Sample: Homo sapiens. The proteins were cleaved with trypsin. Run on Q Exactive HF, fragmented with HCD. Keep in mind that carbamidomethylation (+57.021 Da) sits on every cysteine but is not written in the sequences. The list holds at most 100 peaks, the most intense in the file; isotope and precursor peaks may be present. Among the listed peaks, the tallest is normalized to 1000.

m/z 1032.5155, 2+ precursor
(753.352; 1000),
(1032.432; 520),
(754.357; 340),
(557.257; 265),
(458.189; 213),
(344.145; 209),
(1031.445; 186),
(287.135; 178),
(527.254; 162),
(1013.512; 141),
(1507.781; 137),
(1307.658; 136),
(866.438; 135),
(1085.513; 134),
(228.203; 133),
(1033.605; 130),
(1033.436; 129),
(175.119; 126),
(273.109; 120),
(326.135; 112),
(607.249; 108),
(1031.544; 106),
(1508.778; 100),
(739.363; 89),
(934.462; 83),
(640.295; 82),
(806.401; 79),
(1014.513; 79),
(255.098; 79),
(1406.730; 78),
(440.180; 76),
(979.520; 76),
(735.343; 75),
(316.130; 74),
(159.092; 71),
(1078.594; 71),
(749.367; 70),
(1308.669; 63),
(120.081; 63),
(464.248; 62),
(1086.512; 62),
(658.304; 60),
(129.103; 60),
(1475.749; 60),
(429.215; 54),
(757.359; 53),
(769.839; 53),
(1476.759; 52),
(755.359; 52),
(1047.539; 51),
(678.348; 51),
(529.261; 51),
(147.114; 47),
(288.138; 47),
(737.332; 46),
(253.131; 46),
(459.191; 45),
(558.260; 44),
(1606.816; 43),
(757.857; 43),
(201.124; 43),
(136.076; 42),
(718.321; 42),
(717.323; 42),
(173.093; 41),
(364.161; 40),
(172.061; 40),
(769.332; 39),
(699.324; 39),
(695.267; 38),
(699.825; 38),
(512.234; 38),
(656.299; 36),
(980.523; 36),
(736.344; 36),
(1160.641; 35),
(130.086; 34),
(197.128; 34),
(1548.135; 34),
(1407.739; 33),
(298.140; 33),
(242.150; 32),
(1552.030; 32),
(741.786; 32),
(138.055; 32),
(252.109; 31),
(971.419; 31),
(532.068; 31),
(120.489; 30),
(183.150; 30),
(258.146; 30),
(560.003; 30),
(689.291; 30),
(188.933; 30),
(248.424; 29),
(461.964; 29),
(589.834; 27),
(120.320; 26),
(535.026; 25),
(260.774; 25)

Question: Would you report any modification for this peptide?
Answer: Yes, as follows: acetylation on the N-terminus.

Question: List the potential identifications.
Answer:
1) [Acetyl]-ETANVTVDNVLIPEHNEK [high]

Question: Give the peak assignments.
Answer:
* 129.10 = y1-H2O+
* 130.09 = y1-NH3+
* 147.11 = y1+
* 172.06 = b1+
* 173.09 = internal TA
* 201.12 = internal VT
* 252.11 = internal HN
* 255.10 = b2-H2O+
* 258.15 = y2-H2O+
* 273.11 = b2+
* 287.14 = internal TAN
* 288.14 = internal TAN 13C
* 326.14 = b3-H2O+
* 344.15 = b3+
* 364.16 = internal PEH
* 440.18 = b4-H2O+
* 458.19 = b4+
* 459.19 = b4+ 13C
* 527.25 = y4+
* 529.26 = a5+
* 557.26 = b5+
* 558.26 = b5+ 13C
* 607.25 = internal PEHNE
* 640.30 = b6-H2O+
* 656.30 = y5+
* 658.30 = b6+
* 735.34 = y6-H2O+
* 736.34 = y6-H2O+ 13C
* 739.36 = b7-H2O+
* 753.35 = y6+
* 754.36 = y6+ 13C
* 755.36 = y6+ 13C2
* 866.44 = y7+
* 979.52 = y8+
* 980.52 = y8+ 13C
* 1078.59 = y9+
* 1085.51 = b10+
* 1086.51 = b10+ 13C
* 1307.66 = y11+
* 1308.67 = y11+ 13C
* 1406.73 = y12+
* 1407.74 = y12+ 13C
* 1507.78 = y13+
* 1508.78 = y13+ 13C

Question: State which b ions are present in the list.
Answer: b1, b2, b3, b4, b5, b6 and b10.